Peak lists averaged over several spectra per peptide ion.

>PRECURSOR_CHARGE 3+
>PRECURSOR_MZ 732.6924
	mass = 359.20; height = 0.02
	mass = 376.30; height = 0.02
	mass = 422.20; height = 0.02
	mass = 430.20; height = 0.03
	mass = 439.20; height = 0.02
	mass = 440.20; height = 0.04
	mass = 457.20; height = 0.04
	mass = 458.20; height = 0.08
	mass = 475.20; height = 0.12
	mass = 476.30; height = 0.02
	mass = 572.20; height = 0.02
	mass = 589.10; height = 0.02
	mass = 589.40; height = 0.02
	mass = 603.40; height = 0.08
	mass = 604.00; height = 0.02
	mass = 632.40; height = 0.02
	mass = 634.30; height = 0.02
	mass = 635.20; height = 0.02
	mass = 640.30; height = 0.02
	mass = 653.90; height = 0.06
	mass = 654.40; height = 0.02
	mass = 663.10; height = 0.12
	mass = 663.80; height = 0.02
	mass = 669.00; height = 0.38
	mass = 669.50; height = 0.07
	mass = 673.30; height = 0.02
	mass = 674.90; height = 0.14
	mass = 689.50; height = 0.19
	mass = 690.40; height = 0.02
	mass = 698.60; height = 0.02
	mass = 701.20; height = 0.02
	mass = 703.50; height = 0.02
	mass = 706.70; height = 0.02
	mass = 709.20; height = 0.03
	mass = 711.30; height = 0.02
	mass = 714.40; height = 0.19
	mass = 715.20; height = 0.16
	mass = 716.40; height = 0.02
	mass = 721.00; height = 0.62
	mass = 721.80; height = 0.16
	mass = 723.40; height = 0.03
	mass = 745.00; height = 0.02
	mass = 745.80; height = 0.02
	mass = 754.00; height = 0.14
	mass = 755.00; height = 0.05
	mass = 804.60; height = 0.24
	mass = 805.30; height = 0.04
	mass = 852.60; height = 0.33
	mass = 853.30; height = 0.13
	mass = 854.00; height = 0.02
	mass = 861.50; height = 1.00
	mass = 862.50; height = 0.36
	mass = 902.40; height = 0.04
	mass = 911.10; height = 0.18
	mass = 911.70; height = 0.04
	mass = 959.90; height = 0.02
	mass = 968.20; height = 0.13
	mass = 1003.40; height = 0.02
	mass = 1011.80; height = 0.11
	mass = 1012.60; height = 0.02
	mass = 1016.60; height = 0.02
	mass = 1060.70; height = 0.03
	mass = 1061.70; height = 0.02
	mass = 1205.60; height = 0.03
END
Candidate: SSSNVNTEATPSATTTTSSKPK
Estimated confidence: 90%
Modifications: none
Formula: C88H150N26O39
Monoisotopic mass: 2195.0553 Da
Protein: Probable RNA-binding protein sce3 (sce3, O14369)
Protein's organism: Schizosaccharomyces pombe
Residues whose order the peaks leave open: S3-N4, P11-K22
Fragment matches:
457.20: b5-H2O
458.20: b5-NH3
475.20: b5
476.30: b5 iso1
572.20: b6-NH3
589.10: b6
603.40: y12^2
653.90: y13^2
689.50: y14^2
754.00: y15^2
804.60: y16^2
852.60: y17-H2O^2
861.50: y17^2
911.10: y18^2
968.20: y19^2 or b20-H2O^2
1011.80: y20^2
1205.60: y12

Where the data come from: Organism: Schizosaccharomyces pombe. Fragmentation method: CID. Fragment masses are of low resolution, good to about 0.5 m/z.